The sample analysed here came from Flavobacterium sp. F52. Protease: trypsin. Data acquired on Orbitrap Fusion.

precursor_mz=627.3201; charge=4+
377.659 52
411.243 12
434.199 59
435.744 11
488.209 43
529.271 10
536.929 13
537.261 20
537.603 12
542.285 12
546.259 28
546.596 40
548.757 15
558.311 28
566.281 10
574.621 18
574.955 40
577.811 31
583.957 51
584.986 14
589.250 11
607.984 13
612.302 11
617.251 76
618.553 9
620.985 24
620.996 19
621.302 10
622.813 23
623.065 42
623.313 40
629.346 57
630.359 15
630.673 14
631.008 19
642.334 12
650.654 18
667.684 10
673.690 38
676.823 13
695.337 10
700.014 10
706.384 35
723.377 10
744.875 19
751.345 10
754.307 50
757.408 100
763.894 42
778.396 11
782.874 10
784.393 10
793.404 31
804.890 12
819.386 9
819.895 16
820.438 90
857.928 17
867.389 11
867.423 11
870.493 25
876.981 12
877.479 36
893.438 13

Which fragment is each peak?
y3 at 411.24; y4 at 558.31; y5 at 629.35; y6 at 757.41; y7 at 870.49; y7++ at 435.74; y9++ at 577.81; y10++ at 642.33; y11++ at 706.38; y12++ at 763.89; y13++ at 820.44; y14++ at 876.98; y14+++ at 584.99; y15+++ at 630.67; y16+++ at 673.69; b4 at 488.21; b5 at 617.25; b6 at 754.31; b6++ at 377.66; b7 at 867.39; b7++ at 434.20; b10++ at 612.30; b11++ at 676.82; b13+++ at 546.26; b14+++ at 583.96; parent-H2O++++ at 622.81; parent-NH3++++ at 623.07; b13+++ isotope at 546.60; parent-NH3++++ isotope at 623.31; y15+++ isotope at 631.01

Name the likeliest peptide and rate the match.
{"RTDDEHLLDKEFHLQAFVHR": 0.99}

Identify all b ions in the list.
b4, b5, b6, b7, b10, b11, b13 and b14.

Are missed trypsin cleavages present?
No cut occurred after R1 and K10, so the count is 2.